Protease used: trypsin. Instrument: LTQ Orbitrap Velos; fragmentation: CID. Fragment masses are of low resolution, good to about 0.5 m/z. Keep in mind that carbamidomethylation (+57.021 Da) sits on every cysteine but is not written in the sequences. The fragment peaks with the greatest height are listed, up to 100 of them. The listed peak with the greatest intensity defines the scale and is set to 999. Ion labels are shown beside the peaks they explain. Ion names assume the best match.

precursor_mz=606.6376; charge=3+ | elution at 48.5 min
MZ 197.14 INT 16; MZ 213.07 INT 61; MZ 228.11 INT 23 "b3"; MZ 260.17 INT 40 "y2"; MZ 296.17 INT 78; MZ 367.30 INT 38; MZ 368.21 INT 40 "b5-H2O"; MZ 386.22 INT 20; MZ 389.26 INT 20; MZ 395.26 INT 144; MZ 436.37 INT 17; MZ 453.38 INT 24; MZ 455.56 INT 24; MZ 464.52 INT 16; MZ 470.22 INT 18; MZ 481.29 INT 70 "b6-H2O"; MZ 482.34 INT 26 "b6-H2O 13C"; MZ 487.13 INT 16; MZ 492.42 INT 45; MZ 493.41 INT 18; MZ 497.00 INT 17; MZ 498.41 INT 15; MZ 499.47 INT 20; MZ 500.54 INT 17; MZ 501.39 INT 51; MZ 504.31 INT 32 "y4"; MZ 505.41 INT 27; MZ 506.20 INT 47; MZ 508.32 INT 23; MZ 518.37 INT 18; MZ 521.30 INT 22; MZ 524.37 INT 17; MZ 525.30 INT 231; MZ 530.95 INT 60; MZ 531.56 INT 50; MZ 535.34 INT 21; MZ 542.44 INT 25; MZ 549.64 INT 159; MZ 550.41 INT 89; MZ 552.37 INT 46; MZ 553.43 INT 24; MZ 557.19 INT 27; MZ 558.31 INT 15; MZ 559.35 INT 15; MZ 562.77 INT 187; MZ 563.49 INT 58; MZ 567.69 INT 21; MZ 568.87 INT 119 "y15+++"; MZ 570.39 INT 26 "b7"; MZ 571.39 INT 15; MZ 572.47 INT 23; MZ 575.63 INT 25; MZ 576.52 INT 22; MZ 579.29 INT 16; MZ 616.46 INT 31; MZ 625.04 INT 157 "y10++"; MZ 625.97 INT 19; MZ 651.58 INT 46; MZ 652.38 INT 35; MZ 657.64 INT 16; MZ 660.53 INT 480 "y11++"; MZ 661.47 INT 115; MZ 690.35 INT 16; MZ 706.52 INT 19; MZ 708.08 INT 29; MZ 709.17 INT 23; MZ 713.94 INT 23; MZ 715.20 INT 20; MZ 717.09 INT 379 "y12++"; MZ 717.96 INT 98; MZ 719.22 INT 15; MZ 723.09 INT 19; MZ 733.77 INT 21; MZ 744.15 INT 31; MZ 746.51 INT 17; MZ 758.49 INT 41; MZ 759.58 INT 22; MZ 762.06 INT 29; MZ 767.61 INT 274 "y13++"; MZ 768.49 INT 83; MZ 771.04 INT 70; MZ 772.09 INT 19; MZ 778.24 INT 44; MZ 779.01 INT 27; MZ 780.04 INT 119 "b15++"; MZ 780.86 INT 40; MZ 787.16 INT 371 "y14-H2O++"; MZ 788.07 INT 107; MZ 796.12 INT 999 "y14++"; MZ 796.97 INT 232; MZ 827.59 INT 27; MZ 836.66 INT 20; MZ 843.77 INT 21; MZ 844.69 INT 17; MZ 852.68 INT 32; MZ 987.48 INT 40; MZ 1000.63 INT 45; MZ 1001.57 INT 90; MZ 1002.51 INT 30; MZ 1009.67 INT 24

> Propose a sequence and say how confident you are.
* GGIGTLASNHYKDDELK (very strong)

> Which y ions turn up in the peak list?
y2, y4, y10, y11, y12, y13, y14 and y15.